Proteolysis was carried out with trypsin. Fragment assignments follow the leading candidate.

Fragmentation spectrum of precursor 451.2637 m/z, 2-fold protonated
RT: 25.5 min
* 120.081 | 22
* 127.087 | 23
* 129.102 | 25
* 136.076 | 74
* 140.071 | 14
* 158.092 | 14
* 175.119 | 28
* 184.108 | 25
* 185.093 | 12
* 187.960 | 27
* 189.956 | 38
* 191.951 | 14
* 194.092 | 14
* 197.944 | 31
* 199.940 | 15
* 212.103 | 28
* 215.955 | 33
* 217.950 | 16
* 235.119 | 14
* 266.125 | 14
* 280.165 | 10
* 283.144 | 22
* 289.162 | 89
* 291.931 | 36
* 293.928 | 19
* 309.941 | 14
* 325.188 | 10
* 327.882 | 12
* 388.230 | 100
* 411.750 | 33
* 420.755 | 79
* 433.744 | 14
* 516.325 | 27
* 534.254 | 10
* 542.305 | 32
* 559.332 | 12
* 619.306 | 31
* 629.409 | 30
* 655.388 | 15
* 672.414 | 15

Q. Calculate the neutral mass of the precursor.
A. The m/z less the proton mass (1.00728), all multiplied by 2, is 900.513 Da.

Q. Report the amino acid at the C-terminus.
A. R (arginine).

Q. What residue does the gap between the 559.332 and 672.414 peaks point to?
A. Spacing 113.082 -> leucine or isoleucine (L/I), residue mass 113.084.

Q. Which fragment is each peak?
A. 158.092 y1-NH3, 175.119 y1, 212.103 b2-H2O, 280.165 y5^2, 289.162 y3, 325.188 b3-H2O, 388.230 y4, 542.305 y5-NH3, 559.332 y5, 655.388 y6-NH3, 672.414 y6

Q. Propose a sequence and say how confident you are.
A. QTLK(carb)VGGR
Confidence in the match: probable

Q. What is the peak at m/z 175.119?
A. m/z 175.119 is due to y1, that is, the last residue (R), charge 1+.

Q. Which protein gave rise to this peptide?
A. Delta-1-pyrroline-5-carboxylate synthase (PTSG_08123, F2UI23, Salpingoeca rosetta), residues 106 to 113.

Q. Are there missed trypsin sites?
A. The peptide contains none.